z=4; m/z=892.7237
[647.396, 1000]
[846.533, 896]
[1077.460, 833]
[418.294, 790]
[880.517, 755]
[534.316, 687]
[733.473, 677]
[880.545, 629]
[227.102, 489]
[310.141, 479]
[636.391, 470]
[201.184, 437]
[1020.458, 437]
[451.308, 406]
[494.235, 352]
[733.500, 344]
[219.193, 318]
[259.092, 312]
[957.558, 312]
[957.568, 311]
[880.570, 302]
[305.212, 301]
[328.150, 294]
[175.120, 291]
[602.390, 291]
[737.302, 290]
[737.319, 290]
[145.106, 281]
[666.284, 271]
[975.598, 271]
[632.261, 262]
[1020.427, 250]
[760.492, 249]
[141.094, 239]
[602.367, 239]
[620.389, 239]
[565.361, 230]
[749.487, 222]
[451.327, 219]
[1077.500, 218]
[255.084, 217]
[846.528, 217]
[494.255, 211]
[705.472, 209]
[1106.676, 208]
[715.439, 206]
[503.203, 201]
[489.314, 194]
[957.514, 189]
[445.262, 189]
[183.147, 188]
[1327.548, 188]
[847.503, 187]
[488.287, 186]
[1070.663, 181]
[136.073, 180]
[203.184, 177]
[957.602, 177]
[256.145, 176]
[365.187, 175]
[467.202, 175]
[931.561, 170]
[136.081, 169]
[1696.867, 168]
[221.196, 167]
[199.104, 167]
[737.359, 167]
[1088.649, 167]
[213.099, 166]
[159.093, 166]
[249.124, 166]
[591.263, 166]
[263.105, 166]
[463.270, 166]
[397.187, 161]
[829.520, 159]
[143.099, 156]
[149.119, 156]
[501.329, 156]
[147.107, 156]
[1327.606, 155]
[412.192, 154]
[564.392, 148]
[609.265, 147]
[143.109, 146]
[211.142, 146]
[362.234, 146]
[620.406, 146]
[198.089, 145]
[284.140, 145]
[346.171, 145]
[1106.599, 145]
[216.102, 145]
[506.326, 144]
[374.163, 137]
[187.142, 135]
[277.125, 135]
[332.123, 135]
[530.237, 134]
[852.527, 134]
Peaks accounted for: 451.327 y1 +K[iTRAQ8plex]; 565.361 y2 +N; 636.391 y3 +A; 749.487 y4 +L; 846.533 y5 +P; 488.287 y6^2 +E; 1088.649 y7 +L; 418.294 b1 +[iTRAQ8plex]-I; 620.389 b3 +TT; 733.473 b4 +L; 880.545 b5 +F; 1696.867 b12; 829.520 y5-17; 957.568 y6-18; 1070.663 y7-18; 501.329 b2-18; 602.390 b3-18; 310.141 int PET-18; 328.150 int PET; 305.212 cleaved tag
Assignment: [iTRAQ8plex]-ITTLFPEFEEQGLDDPETILEPLANK[iTRAQ8plex] (good, 90%)
Mods: an iTRAQ 8-plex tag on the N-terminus and an iTRAQ 8-plex tag on K26
Chemical formula: C148[13C]14H255N35[15N]2O52
Mass error: -5.6 ppm
Share of listed intensity explained: 27%
Backbone bonds with an ion: 12 of 25
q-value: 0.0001
From protein: E3 UFM1-protein ligase 1 homolog (Ahy_B03g068445, A0A445A9Q6)
Position in protein: 533-558
Precursor neutral mass: 3566.866 Da
Residues whose order the peaks leave open: P6-G12, L13-I19
Another precursor seems to contribute: [iTRAQ8plex]-GTAILNTIFDSYGPWAGDMSTR/3 at m/z 893.11, with 494.235 y4; 534.316 b3; 609.265 y5; 647.396 b4; 666.284 y6; 737.319 y7; 1020.458 y9

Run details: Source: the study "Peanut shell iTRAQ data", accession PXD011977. organism=Arachis hypogaea. Conditions of this sample: run type: fraction series; material: shell; extract: high-pH reversed-phase peptide fraction; itraq channels: mixed treatment conditions. Protease used: trypsin. The instrument in this experiment was TripleTOF 5600.